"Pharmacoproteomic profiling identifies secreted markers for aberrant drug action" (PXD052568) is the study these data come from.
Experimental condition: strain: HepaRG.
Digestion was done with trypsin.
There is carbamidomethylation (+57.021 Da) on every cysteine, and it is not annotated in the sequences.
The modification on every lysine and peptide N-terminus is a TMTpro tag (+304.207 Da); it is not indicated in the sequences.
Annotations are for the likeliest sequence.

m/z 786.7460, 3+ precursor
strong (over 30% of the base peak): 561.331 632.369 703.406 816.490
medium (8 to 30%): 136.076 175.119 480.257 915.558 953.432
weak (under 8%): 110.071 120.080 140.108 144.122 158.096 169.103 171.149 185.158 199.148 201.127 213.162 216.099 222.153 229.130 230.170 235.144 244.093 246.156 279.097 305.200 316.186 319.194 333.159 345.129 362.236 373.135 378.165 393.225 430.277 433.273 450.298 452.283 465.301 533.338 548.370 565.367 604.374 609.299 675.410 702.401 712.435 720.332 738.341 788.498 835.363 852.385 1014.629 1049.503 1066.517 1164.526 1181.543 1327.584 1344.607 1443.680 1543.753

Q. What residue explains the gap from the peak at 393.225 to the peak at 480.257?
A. Measured gap 87.032 versus residue mass 87.032: a match to serine (S).

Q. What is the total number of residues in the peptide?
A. Length: 19 residues.

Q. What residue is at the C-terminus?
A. Arginine, R.

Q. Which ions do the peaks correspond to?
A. Imm-F at 120.080 | Imm-Y at 136.076 | y1 at 175.119 | IV internal at 213.162 | TN internal at 216.099 | y2-NH3 at 229.130 | NE internal at 244.093 | y2 at 246.156 | YD internal at 279.097 | b1 at 362.236 | NEE internal at 373.135 | VYD internal at 378.165 | y3 at 393.225 | b2 at 433.273 | y4 at 480.257 | a3 at 533.338 | b3 at 561.331 | a4 at 604.374 | y5 at 609.299 | b4 at 632.369 | a5 at 675.410 | b5 at 703.406 | y6-H2O at 720.332 | y6 at 738.341 | a6 at 788.498 | b6 at 816.490 | y7-NH3 at 835.363 | y7 at 852.385 | b7 at 915.558 | y8 at 953.432 | b8 at 1014.629 | y9 at 1066.517 | y10-NH3 at 1164.526 | y10 at 1181.543 | y11-NH3 at 1327.584 | y11 at 1344.607 | y12 at 1443.680

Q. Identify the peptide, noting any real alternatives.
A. GAQAAIVVYDITNEESFAR
P(correct): 99%
Close rivals: none

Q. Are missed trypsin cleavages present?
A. None were missed.

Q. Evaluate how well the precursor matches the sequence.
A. Using the theoretical m/z of 786.7469, one obtains an error of -1.1 ppm.